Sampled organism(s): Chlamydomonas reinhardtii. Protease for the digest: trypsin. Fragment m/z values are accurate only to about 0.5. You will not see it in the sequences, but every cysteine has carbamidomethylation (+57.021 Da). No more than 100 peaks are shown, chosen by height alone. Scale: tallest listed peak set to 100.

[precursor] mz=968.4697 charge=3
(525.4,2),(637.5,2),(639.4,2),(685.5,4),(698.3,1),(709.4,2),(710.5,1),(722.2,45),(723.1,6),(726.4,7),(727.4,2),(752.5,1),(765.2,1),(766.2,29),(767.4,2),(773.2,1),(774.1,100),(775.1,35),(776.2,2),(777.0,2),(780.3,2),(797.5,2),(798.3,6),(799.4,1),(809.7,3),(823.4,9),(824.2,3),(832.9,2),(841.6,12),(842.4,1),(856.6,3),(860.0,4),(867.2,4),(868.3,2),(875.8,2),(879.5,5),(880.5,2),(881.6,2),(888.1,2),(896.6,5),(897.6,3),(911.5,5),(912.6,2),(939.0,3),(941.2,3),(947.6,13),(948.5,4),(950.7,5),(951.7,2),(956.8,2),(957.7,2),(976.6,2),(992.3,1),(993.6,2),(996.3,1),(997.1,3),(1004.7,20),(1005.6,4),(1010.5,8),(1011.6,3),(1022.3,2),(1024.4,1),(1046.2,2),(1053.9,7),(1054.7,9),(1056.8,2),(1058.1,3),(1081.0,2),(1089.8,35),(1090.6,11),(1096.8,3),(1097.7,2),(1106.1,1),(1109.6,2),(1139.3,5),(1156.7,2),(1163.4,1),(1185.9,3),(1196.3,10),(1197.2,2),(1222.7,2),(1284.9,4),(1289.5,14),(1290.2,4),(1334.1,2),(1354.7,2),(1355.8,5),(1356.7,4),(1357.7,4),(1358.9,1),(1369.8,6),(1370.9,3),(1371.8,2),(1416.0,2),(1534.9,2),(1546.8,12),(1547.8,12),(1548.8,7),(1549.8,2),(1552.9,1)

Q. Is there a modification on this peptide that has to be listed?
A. Yes, record oxidation on M20.

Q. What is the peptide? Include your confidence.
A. YYWNVAVNPDPSKPYVVLDM[Oxidation]TSSGGK (99%)

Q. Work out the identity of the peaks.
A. y13 2+ 685.5, b5 726.4, b5 isotope 727.4, y8 798.3, y8 isotope 799.4, y16 2+ 841.6, b7 896.6, b7 isotope 897.6, y9 911.5, y9 isotope 912.6, y18 2+ or b16 2+ 947.6, b17 2+ 997.1, y19 2+ 1004.7, y21 2+ 1089.8, y11 1109.6, y22 2+ 1139.3, y23 2+ 1196.3, b10 1222.7, y24 2+ 1289.5, y13 1369.8, b13 1534.9

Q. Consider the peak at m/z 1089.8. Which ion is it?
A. At m/z 1089.8 the ion is y21 2+, which denotes the last 21 residues (AVNPDPSKPYVVLDMTSSGGK), charge 2+.

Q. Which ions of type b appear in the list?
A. b5, b7, b10, b13 and b17.

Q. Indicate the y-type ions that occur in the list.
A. y8, y9, y11, y13, y16, y19, y21, y22, y23 and y24.